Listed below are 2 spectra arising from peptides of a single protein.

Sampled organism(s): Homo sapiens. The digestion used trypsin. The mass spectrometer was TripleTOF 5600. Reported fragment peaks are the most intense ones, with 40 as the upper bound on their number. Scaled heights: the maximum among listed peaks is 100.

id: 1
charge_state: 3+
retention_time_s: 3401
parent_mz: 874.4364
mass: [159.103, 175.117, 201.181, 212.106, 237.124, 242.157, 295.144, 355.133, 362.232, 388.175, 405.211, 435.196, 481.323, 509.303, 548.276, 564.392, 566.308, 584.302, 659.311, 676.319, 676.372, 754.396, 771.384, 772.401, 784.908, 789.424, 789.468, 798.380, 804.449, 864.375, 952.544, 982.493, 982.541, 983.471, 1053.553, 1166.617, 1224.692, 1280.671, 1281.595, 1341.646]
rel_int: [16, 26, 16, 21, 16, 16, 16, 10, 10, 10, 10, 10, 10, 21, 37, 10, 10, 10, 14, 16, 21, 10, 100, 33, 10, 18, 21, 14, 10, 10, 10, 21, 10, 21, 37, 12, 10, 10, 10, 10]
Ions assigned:
y1+: 175.117
internal FF: 295.144
b1+: 362.232
internal YLQ: 405.211
y3+: 435.196
b2+: 509.303
y4+: 548.276
y5-NH3+: 659.311
b4+: 771.384
y6-NH3+: 772.401
y6+: 789.424
b6+: 982.493
y16++: 983.471
y8+: 1053.553
y9+: 1166.617
y10+: 1280.671
b9+: 1341.646
Peptide call: (+304.21)-GFFDPNTEENLTYLQLMER, probability 99%

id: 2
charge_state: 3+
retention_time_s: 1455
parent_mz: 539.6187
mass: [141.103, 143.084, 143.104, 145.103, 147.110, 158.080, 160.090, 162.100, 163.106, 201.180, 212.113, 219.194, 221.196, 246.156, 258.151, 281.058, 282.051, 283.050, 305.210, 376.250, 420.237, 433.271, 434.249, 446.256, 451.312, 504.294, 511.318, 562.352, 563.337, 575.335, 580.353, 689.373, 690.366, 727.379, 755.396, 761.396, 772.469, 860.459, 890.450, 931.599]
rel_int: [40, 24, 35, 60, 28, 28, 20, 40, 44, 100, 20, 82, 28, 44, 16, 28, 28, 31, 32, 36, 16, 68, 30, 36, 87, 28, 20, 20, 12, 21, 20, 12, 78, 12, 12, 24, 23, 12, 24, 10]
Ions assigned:
tag ion: 305.210
b1+: 433.271
y1+: 451.312
b2+: 504.294
y2-H2O+: 562.352
y2-NH3+: 563.337
b3+: 575.335
y2+: 580.353
b4+: 690.366
y3+: 727.379
b5+: 761.396
b6+: 890.450
Peptide call: (+304.21)-QAADAEM(+15.99)EK(+304.21), probability 99%

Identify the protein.
Plectin (PLEC, Q15149).